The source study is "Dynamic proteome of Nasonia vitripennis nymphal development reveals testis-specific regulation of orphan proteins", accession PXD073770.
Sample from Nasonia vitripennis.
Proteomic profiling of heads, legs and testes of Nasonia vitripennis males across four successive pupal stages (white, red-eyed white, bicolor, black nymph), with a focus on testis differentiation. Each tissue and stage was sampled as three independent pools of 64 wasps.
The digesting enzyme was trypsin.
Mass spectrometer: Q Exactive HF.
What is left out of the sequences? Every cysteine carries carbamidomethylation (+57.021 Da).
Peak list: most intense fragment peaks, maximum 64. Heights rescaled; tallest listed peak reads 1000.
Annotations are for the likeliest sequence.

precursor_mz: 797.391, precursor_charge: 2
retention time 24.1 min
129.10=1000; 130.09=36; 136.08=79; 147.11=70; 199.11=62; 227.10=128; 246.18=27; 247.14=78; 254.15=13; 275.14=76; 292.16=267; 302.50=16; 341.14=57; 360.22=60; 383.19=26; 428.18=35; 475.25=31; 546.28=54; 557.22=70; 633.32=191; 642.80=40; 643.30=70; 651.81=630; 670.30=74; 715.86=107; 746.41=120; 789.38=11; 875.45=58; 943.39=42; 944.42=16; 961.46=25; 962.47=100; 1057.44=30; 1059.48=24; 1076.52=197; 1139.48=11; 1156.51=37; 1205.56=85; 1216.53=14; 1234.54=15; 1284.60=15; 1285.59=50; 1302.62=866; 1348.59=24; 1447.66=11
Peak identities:
147.11: y_1 +K
246.18: y_2 +V
360.22: y_3 +N
475.25: y_4 +D
546.28: y_5 +A
633.32: y_6 +S
746.41: y_7 +I
875.45: y_8 +E
962.47: y_9 +S
1076.52: y_10 +N
1205.56: y_11 +E
1302.62: y_12 +P
651.81: y_12^2
715.86: y_13^2 +K
292.16: b_2 +YK
961.46: b_8
1234.54: b_11 +SAD
1348.59: b_12 +N
1447.66: b_13 +V
129.10: y_1-18
130.09: y_1-17
1059.48: y_10-17
1284.60: y_12-18
1285.59: y_12-17
642.80: y_12-18^2
643.30: y_12-17^2
275.14: b_2-17
1216.53: b_11-18
199.11: internal PE-28
227.10: internal PE
341.14: internal PEN
428.18: internal PENS
557.22: internal PENSE
670.30: internal PENSEI
136.08: imm(Y)
Top candidate: YKPENSEISADNVK
Assignment confidence: 0.99
Modified residues: none
Explained intensity: 94%
From protein: Protein disulfide-isomerase (100121753, A0A7M7G6G1)
Species: Nasonia vitripennis
Neutral mass: 1592.767 Da
Residues the ladder does not order: none